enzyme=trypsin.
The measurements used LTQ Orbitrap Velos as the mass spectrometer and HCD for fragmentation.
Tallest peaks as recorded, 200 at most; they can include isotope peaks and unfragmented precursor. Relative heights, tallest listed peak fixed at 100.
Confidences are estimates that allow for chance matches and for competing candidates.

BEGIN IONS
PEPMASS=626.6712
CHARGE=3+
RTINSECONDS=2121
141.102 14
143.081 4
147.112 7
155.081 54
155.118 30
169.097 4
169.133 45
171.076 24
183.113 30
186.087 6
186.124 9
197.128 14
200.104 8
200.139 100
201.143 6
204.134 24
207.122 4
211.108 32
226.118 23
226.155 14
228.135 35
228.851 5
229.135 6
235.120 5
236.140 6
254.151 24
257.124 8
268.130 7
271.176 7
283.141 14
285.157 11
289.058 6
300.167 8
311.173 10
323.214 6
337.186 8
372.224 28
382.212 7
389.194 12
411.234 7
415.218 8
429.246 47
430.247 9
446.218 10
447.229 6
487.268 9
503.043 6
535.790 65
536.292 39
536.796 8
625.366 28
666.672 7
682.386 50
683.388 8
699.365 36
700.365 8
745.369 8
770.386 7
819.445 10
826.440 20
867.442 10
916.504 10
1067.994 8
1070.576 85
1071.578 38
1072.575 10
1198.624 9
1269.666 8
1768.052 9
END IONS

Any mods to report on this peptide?
None.

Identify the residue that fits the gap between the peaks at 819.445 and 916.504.
A residue mass of 97.053, that of proline (P), matches the observed gap of 97.059.

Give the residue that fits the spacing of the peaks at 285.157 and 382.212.
gap=97.055; residue=proline (P); residue mass=97.053

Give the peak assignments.
141.102: internal-AP-CO
143.081: internal-AA
147.112: y1
155.081: internal-GP
169.097: internal-AP
169.133: internal-PV-CO
186.124: y2-H2O
197.128: internal-PV
200.104: internal-GAA
200.139: a2
201.143: a2 isotope
204.134: y2
207.122: internal-PH-CO
211.108: b2-NH3
226.118: internal-GAP
228.135: b2
235.120: internal-PH
254.151: internal-GPV
257.124: internal-GAAG
268.130: b3-NH3
283.141: internal-GAPG
285.157: b3
311.173: internal-GPVG
372.224: y4
382.212: b4
389.194: internal-PGPH
429.246: y5
430.247: y5 isotope
487.268: y11++
535.790: y12++
536.292: y12++ isotope
536.796: y12++ 2nd isotope
682.386: y8
683.388: y8 isotope
699.365: y17++
745.369: b18-NH3++
819.445: y9
916.504: y10
1070.576: y12
1071.578: y12 isotope
1072.575: y12 2nd isotope
1198.624: y14
1269.666: y15

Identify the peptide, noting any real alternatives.
NIGPVGAAGAPGPHGPVGPAGK
Probability correct: 99%

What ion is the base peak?
Assignment for m/z 200.139: a2, i.e. the first 2 residues (NI), charge 1+, minus CO.

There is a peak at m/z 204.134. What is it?
The peak at m/z 204.134 is the ion y2, which here means the last 2 residues (GK), charge 1+.